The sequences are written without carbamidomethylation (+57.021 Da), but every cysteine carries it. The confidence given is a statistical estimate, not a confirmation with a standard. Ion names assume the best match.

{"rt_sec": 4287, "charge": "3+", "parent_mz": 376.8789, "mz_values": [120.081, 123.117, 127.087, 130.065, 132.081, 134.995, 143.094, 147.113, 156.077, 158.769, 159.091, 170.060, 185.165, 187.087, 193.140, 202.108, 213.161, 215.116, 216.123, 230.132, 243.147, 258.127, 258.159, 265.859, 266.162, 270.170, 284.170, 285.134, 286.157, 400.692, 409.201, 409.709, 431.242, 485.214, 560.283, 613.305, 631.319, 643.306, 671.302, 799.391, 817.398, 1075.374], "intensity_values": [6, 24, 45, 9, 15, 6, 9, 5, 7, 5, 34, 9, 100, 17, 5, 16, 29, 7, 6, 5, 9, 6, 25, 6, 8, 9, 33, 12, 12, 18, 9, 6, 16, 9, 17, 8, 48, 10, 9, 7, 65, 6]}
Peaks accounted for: 147.113 [y1]; 284.170 [y2]; 431.242 [y3]; 216.123 [y3 2+]; 560.283 [y4]; 631.319 [y5]; 817.398 [y6]; 409.201 [y6 2+]; 213.161 [b2]; 266.162 [y2-H2O]; 613.305 [y5-H2O]; 799.391 [y6-H2O]; 400.692 [y6-NH3 2+]; 185.165 [a2]; 258.159 [int. VW-CO]; 285.134 [int. FH]; 286.157 [int. VW]; 485.214 [int. AEFH]; 120.081 [immonium F]; 159.091 [immonium W]
Leading candidate: VLVWAEFHK [99%]
Modified residues: none | Molecular formula: C56H81N13O12 | Mass error: +1.9 ppm | Bonds covered: 7 of 8 | Organism: Ramazzottius varieornatus | Residues whose order the peaks leave open: V1-L2

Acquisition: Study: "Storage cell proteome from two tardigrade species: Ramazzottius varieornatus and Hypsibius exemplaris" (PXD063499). The study covers Ramazzottius varieornatus and Hypsibius exemplaris. Experimental condition: material: storage cells; treatment: starved 48 h. Digestion: trypsin. Instrument: Orbitrap Exploris 480, HCD.